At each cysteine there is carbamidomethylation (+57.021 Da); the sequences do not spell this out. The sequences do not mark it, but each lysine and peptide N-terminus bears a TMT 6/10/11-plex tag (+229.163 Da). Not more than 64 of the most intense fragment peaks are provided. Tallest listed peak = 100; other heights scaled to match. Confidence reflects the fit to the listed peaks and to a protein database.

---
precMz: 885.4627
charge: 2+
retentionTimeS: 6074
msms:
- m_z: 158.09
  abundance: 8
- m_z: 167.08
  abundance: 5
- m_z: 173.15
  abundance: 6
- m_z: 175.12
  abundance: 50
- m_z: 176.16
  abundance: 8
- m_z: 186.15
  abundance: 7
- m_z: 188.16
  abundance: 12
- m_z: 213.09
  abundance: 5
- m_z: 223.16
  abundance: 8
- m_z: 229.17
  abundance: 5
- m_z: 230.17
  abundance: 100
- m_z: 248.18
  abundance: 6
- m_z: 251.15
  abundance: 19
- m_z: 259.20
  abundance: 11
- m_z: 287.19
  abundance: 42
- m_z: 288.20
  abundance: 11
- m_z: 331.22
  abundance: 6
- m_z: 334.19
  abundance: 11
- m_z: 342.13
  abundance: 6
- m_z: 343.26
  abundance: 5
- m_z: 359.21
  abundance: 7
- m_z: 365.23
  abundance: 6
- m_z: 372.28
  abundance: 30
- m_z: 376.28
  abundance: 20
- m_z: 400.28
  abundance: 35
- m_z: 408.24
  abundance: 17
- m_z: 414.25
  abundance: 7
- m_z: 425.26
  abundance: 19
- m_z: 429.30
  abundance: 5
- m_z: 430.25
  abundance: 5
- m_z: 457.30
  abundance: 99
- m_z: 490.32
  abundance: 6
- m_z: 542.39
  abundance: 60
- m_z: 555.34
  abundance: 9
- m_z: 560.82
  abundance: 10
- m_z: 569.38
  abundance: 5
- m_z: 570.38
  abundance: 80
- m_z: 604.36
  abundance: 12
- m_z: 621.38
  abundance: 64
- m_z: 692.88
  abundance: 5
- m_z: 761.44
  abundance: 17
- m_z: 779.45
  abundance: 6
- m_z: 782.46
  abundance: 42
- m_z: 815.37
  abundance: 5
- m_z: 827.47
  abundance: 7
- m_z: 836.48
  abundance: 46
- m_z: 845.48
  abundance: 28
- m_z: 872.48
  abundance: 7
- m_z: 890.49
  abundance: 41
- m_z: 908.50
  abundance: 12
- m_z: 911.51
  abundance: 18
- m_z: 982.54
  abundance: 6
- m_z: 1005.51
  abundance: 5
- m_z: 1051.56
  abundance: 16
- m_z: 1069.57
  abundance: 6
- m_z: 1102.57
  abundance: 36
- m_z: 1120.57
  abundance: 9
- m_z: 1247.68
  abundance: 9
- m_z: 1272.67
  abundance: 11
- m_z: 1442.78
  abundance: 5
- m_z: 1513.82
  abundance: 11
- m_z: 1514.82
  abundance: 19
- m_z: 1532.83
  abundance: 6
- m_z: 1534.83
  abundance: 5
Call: GLGLPDEAS(ph)PVHLR, probability 99%
Mods: phosphorylation on S9; Calculated mass: 1768.9076 Da; Mass error: +1.8 ppm; Explained intensity: 78%; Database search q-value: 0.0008; Source protein: Phospholipid phosphatase-related protein type 3 (Plppr3, Q7TPB0); Taxon: Mus musculus; Observed mass: 1768.911 Da; Order taken from the database: P5-D6, P10-V11
Ion assignments: 158.09 [y1-NH3], 175.12 [y1], 213.09 [int(PD)], 223.16 [int(HL-CO)], 230.17 [whole tag], 251.15 [int(HL)], 259.20 [a1], 287.19 [b1], 288.20 [y2], 334.19 [int(PVH)], 342.13 [int(PDE)], 372.28 [a2], 400.28 [b2], 408.24 [y3-NH3], 425.26 [y3], 429.30 [a3], 457.30 [b3], 542.39 [a4], 570.38 [b4], 604.36 [y5-NH3], 621.38 [y5], 692.88 [b12-H3PO4^2], 761.44 [y7-H3PO4], 782.46 [b6], 836.48 [precursor-H3PO4^2], 890.49 [y8-H3PO4], 911.51 [b7], 982.54 [b8], 1005.51 [y9-H3PO4], 1051.56 [b9-H3PO4], 1102.57 [y10-H3PO4], 1247.68 [b11-H3PO4], 1272.67 [y12-H3PO4]

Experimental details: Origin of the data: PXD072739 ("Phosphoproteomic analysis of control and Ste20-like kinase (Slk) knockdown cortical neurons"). Species: Mus musculus. Sample conditions: material: cultured cortical neurons; time: 14-15 days in vitro; medium: Basal Medium Eagle with B-27, FBS, glucose, L-glutamine; extract: phosphopeptide enrichment; mixed conditions: control vector (channels 126-128C) and Slk knockdown shRNA (channels 129N-131). Proteins were subjected to digestion with trypsin. Fragmentation by HCD; spectra measured on Q Exactive.